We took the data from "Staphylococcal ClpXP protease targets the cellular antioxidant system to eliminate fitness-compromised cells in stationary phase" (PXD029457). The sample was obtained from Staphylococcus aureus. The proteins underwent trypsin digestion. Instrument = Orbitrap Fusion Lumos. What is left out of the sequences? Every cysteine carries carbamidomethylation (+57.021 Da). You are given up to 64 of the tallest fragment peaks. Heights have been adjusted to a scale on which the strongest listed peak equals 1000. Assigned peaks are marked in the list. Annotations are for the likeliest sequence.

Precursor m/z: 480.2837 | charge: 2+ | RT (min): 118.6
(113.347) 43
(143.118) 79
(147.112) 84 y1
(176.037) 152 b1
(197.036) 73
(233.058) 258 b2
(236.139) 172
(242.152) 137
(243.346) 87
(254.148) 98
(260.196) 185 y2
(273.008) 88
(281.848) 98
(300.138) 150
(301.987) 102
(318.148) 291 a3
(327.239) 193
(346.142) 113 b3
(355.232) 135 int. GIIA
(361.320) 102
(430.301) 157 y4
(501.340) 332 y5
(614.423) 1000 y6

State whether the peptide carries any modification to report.
Yes, it is modified: formylation on the N-terminus and oxidation on M1.

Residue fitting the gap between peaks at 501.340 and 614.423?
The interval measures 113.083 and matches leucine or isoleucine (L/I), residue mass 113.084.

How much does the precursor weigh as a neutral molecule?
First m/z − 1.00728, then × 2: 958.553 Da.

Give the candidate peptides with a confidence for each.
[Formyl]-M[Oxidation]GIIAGIIK 90%

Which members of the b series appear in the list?
b1, b2 and b3.